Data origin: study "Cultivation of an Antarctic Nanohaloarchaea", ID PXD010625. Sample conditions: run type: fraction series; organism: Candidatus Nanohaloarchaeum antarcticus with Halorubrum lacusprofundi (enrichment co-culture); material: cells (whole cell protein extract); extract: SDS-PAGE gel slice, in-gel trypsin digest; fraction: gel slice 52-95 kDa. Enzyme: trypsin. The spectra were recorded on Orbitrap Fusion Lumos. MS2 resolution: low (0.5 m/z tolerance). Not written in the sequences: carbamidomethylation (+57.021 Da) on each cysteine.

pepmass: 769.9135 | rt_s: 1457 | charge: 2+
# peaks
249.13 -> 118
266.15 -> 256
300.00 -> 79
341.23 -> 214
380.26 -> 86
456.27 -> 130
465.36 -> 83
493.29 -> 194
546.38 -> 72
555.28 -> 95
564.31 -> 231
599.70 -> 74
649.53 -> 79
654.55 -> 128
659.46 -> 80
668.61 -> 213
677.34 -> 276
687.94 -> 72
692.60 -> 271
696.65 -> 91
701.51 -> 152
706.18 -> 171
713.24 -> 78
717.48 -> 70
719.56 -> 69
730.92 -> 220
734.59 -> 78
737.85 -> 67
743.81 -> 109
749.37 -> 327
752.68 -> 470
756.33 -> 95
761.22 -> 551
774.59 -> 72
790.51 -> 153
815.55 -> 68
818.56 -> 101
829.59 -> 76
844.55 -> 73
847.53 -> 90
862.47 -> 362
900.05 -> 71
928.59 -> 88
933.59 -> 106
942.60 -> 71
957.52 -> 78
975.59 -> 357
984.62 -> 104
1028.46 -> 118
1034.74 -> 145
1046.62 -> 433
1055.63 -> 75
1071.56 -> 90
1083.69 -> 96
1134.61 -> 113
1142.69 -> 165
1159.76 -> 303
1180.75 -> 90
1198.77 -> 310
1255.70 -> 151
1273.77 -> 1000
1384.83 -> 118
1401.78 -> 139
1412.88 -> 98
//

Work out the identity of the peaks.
{"249.13": "b2-NH3+", "266.15": "b2+", "341.23": "y3+", "380.26": "b3+", "456.27": "y4+", "465.36": "a4+", "493.29": "b4+", "546.38": "b5-H2O+", "555.28": "y5+", "564.31": "b5+", "649.53": "a6+", "659.46": "b6-H2O+", "668.61": "b12++", "677.34": "b6+", "687.94": "b13-H2O++", "701.51": "y13++", "749.37": "y7+", "761.22": "precursor-H2O++", "790.51": "b7+", "829.59": "b8-H2O+", "844.55": "y8-H2O+", "847.53": "b8+", "862.47": "y8+", "957.52": "y9-H2O+", "975.59": "y9+", "984.62": "b9+", "1046.62": "y10+", "1055.63": "a10+", "1083.69": "b10+", "1142.69": "y11-NH3+", "1159.76": "y11+", "1180.75": "b11-H2O+", "1198.77": "b11+", "1255.70": "y12-H2O+", "1273.77": "y12+", "1384.83": "y13-NH3+", "1401.78": "y13+"}

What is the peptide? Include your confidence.
HQNLAIIGHVDHGK, probability 0.99